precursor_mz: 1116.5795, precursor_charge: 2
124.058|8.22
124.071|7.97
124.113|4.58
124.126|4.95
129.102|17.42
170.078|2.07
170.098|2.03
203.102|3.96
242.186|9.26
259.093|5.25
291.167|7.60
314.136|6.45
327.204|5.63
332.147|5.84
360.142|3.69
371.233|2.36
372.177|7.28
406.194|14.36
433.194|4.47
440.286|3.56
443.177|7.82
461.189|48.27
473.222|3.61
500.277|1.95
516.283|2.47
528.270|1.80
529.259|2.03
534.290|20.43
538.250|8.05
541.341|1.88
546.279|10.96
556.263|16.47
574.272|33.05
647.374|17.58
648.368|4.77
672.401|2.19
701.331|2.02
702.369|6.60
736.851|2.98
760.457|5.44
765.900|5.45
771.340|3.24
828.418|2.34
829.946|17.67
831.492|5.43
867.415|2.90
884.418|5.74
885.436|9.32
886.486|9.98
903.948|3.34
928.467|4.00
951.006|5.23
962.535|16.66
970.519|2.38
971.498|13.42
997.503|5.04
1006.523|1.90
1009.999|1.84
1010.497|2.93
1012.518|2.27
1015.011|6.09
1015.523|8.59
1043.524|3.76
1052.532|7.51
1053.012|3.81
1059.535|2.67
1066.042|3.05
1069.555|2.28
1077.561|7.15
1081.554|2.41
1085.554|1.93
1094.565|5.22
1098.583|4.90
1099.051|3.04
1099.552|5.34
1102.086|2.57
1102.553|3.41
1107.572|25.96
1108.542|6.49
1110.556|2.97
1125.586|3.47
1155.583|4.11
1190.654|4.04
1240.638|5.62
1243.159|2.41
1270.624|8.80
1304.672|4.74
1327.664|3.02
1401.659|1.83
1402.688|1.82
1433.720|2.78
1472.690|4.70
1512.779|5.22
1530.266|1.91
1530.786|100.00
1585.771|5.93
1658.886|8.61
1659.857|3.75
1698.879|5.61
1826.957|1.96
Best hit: TTEELKPENIDMAIIKDSGK (confidence 99%)
Formula: C95H162N24O35S | Calculated monoisotopic mass: 2231.1355 Da | Error: +4.0 ppm | Matched intensity: 75% | Backbone bonds with an ion: 19 of 19 | Source protein: Proteasome subunit alpha (psmA, Q6M0L9) | Location: 202-221 | Taxon: Methanococcus maripaludis | Neutral mass: 2231.144 Da | Order not shown by the fragments: none
Identified fragments:
1530.79  y14
461.19  b4
574.27  b5
1107.57  precursor-H2O^2
534.29  y5
829.95  y15^2
647.37  y6
129.10  y1-H2O
962.54  y9
556.26  b5-H2O
406.19  y4
971.50  b17^2
546.28  a5
886.49  y16^2
242.19  internal LK
1270.62  b11
1658.89  y15
1015.52  y18^2
443.18  b4-H2O
291.17  y3
372.18  internal EEL
1077.56  y10
702.37  b6
314.14  b3-H2O
1015.01  b18^2
1585.77  b14
332.15  b3
1698.88  b15
765.90  y14^2
760.46  y7
831.49  y8
259.09  internal EE
951.01  y17^2
1512.78  y14-H2O
1472.69  b13
433.19  a4
1155.58  b10
1190.65  y11
928.47  b8
203.10  b2
1043.52  b19^2
360.14  internal TEE
473.22  internal TEEL
1066.04  y19^2
736.85  b13^2
1433.72  y13
516.28  y5-H2O
701.33  b12^2
1826.96  b16
1006.52  y18-H2O^2
1401.66  b12

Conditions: The study covers Nitratidesulfovibrio vulgaris str. Hildenborough and Methanococcus maripaludis S2. Conditions of this sample: treatment: monoculture; material: whole cells; medium: CCMA medium, anaerobic, 37 °C; time: stationary phase. The digesting enzyme was trypsin. Peptides were fragmented with HCD and the spectra were recorded on Orbitrap Exploris 480.